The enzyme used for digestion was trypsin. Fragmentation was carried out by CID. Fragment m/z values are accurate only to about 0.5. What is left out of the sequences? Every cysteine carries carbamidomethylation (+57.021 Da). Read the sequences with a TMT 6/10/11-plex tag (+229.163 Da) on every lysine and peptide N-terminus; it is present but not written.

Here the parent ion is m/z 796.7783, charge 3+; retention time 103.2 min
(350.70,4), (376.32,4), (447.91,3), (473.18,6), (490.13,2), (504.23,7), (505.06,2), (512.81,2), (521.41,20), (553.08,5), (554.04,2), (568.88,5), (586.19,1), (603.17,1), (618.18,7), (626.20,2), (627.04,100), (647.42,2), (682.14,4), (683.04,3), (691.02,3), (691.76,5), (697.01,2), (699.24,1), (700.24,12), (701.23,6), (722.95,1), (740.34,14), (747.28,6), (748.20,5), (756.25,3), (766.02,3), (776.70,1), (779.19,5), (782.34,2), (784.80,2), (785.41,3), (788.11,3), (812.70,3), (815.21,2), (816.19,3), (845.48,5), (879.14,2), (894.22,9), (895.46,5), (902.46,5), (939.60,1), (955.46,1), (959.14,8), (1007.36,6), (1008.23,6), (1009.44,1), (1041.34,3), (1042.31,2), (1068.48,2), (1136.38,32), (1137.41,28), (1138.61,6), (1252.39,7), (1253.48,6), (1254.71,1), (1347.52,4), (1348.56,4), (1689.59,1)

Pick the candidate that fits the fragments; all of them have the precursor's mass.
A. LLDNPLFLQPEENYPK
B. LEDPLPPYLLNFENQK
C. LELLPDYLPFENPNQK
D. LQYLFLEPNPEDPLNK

It's D: LQYLFLEPNPEDPLNK.

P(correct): 99%
Peak identities: y4 2+ at 350.70, y2 at 490.13, y7 2+ at 521.41, y3 at 603.17, y9 2+ at 627.04, y4 at 700.24, y4 isotope at 701.23, b4 at 747.28, y5 at 815.21, b5 at 894.22, y14 2+ at 959.14, b6 at 1007.36, y7 at 1041.34, y7 isotope at 1042.31, b7 at 1136.38, b7 isotope at 1137.41, y9 at 1252.39, y9 isotope at 1253.48, b9 at 1347.52